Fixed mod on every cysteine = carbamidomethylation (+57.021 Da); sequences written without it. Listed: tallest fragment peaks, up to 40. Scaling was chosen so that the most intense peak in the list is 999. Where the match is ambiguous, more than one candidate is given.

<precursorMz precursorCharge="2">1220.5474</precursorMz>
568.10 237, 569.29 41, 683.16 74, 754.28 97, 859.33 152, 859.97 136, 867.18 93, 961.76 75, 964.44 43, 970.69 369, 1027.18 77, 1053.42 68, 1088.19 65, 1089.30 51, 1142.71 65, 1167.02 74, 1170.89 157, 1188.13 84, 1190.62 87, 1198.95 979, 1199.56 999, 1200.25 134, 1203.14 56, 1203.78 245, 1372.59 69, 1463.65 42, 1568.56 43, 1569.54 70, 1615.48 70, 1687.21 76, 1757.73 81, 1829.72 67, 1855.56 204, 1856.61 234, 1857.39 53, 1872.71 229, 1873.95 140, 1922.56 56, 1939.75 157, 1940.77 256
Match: [Carbamyl]-LCAIPNLRENYGELADCCTK (40%); or other (60%)
Fragment matches:
- y4, 568.10
- y4 isotope, 569.29
- y5, 683.16
- y6, 754.28
- y7, 867.18
- b8-NH3, 964.44
- y16²⁺, 970.69
- y17²⁺, 1027.18
- y9, 1053.42
- y19²⁺, 1142.71
- y13, 1615.48
- b15, 1757.73
- b16, 1872.71
- y16-NH3, 1922.56
- y16, 1939.75

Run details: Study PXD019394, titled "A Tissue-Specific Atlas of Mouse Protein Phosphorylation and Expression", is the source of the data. The biological source of the sample is Mus musculus. Experimental condition: run type: fraction series; material: testis; extract: phosphopeptides, SCX-IMAC enrichment; fraction: 6. Proteins were proteolysed with trypsin. Acquisition details: instrument LTQ Orbitrap, fragmentation CID. The fragment scans are low resolution (about ±0.5 m/z).